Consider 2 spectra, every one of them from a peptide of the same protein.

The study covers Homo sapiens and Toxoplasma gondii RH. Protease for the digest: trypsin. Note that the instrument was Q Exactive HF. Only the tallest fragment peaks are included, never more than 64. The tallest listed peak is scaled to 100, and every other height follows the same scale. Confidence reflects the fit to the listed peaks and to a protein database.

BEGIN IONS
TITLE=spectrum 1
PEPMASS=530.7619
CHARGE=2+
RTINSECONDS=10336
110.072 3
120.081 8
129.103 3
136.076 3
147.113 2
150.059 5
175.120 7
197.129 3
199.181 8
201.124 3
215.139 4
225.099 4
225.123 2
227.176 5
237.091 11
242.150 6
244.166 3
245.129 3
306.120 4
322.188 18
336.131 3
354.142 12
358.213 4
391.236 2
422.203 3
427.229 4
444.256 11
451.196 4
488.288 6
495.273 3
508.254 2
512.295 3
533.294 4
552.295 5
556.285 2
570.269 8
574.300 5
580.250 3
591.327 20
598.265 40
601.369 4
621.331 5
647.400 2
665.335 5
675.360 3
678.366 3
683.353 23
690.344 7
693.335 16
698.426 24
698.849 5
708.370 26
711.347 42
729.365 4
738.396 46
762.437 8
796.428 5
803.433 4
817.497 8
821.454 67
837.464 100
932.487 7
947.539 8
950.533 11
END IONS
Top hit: HSEPFLLSM
ID confidence: 0.99
Fragment matches: 711.347 (b6); 598.265 (b5); 683.353 (a6); 693.335 (b6-H2O); 354.142 (b3); 237.091 (y2); 120.081 (immonium F); 570.269 (a5); 150.059 (y1); 358.213 (int. PFL); 451.196 (b4); 225.099 (b2); 336.131 (b3-H2O); 110.072 (immonium H); 580.250 (b5-H2O)

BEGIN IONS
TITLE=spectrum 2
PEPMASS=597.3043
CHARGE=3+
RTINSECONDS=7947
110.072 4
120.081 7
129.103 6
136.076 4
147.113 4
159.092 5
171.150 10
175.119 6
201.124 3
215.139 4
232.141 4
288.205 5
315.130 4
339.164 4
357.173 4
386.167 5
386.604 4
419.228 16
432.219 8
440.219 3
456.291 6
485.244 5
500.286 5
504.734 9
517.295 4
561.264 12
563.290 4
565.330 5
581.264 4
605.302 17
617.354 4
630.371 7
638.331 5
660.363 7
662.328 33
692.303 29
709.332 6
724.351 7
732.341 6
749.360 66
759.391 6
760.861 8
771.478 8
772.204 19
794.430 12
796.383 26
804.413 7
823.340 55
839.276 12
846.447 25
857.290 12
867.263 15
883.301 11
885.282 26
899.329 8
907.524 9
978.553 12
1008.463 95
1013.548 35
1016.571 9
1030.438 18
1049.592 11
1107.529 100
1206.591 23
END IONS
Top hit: VVAGQEVVK[+57.0215]MMEAEGR
ID confidence: 0.90
Fragment matches: 1107.529 (y9); 1008.463 (y8); 823.340 (y7); 692.303 (y6); 796.383 (y14^2); 1206.591 (y10); 561.264 (y5); 171.150 (a2); 504.734 (y8^2); 760.861 (y13^2); 432.219 (y4); 175.119 (y1); 386.167 (int. AGQE); 315.130 (int. GQE); 232.141 (y2)

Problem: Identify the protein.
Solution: peptidylprolyl isomerase (BN1205_043590, B9Q019, Toxoplasma gondii).

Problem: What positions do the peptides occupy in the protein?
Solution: HSEPFLLSM (275-283), VVAGQEVVKMMEAEGR (315-330).

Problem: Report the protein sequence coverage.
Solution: Sequence coverage: 25/348 residues, 7%.